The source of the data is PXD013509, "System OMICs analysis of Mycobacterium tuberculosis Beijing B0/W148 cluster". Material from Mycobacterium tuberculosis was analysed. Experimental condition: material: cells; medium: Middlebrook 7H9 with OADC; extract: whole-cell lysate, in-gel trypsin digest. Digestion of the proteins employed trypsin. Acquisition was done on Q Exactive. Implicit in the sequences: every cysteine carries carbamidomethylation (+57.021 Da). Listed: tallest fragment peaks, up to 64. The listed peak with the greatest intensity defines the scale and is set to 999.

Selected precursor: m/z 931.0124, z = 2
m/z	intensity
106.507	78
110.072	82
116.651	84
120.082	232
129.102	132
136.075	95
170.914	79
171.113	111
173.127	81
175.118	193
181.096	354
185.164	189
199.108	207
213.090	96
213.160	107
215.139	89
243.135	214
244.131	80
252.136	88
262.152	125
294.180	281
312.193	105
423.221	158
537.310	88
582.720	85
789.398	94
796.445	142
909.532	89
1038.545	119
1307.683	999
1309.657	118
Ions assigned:
- y1 +R, 175.12
- y2 +S, 262.15
- y7, 796.45
- y8 +L, 909.53
- b2 +IE, 243.14
- b4-H2O, 423.22
- a2, 215.14
- a3, 312.19
- GL internal, 171.11
- PT-H2O internal, 181.10
- PT internal, 199.11
- imm(H), 110.07
Proposed peptide: IEPTLPTAELNGLLHSR (90%)
Modified residues: none
Elemental formula: C82H137N23O26
Precursor error: -0.1 ppm
Explained intensity: 37%
Bond coverage: 5 of 16
Neutral mass: 1860.010 Da
Residues whose order the peaks leave open: I1-E2, P3-E9, N11-H15